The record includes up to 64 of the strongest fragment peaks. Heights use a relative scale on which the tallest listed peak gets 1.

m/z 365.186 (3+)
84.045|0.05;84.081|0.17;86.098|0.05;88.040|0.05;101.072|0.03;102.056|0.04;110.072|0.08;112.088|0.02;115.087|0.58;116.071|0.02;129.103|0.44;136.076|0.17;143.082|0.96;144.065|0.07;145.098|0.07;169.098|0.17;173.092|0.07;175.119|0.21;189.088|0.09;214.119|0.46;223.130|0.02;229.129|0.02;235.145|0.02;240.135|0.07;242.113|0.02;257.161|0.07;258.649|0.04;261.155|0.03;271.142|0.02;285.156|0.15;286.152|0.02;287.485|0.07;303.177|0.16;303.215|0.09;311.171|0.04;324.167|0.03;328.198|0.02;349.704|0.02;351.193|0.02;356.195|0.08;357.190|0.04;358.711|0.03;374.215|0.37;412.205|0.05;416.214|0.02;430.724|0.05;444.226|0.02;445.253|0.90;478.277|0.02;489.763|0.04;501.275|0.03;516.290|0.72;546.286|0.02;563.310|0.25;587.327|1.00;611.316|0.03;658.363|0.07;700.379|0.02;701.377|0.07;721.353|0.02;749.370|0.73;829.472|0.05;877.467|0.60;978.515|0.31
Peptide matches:
1) DTKGETRMR | 0.90
Mods: none; Elemental formula: C42H76N16O16S; Theoretical neutral mass: 1092.5346 Da; Cleavages seen: 5 of 8; Source protein: Histone-lysine N-methyltransferase SETD1B (SETD1B, Q9UPS6); Location: 179-187; Species: Homo sapiens
Peaks accounted for: 84.05 E-H2O immonium | 84.08 K-NH3 immonium | 88.04 a1 | 102.06 E immonium | 112.09 R-NH3 immonium | 173.09 b3^2 | 175.12 y1 | 189.09 a2 | 416.21 TKGE internal | 430.72 y7-NH3^2 | 489.76 y8^2 | 546.29 y4-NH3 | 563.31 y4 | 749.37 y6 | 877.47 y7 | 978.52 y8

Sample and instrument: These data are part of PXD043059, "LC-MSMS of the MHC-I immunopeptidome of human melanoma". The sample comes from Homo sapiens. Recorded for this sample: extract: MHC class I immunoprecipitated peptides. Note that the peptides were measured with no protease digestion. Spectra from orbitrap.